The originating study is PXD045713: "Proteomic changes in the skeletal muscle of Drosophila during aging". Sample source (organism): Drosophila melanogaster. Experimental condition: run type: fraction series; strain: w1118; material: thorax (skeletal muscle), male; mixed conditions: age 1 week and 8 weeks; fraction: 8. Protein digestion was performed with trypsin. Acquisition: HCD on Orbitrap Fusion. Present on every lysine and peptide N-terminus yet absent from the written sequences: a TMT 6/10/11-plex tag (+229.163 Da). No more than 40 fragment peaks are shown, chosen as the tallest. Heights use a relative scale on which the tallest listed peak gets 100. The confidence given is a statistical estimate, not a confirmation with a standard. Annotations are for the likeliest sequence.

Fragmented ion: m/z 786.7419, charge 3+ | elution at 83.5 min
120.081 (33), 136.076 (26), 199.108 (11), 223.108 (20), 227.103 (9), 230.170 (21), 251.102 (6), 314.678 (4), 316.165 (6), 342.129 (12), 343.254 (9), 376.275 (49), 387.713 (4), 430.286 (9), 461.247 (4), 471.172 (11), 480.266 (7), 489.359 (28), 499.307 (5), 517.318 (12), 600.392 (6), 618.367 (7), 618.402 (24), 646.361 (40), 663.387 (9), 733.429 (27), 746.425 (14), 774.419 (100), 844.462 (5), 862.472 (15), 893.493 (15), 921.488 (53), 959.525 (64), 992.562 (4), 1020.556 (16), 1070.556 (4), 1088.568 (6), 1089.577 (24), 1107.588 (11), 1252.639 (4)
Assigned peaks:
mz,ion
120.081,imm. F
136.076,imm. Y
199.108,int EP-CO
223.108,int SY-CO
227.103,int EP
230.170,tag ion
251.102,int SY
342.129,int PED
343.254,b1
376.275,y1
430.286,b2
471.172,int EPED
480.266,y6++
489.359,y2
499.307,b3-H2O
517.318,b3
600.392,y3-H2O
618.367,a4
618.402,y3
646.361,b4
733.429,y4
746.425,a5
774.419,b5
844.462,y5-H2O
862.472,y5
893.493,a6
921.488,b6
959.525,y6
992.562,a7
1020.556,b7
1070.556,y7-H2O
1088.568,y7
1089.577,b8-H2O
1107.588,b8
1252.639,b9-H2O
Assignment: LSSEQFVSYEPEDEIK
Assignment confidence: near certain
PTMs: only the fixed ones
Elemental formula: C100[13C]8H166N20[15N]2O36
Calculated mass: 2357.2044 Da
Precursor mass error: -0.2 ppm
Share of listed intensity explained: 97%
Bonds covered: 15 of 15
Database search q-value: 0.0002
Protein match: glutathione transferase (GstS1, A0A0B4KFT5)
Residues: 146-161
Protein's organism: Drosophila melanogaster
Precursor neutral mass: 2357.204 Da
Residues the ladder does not order: none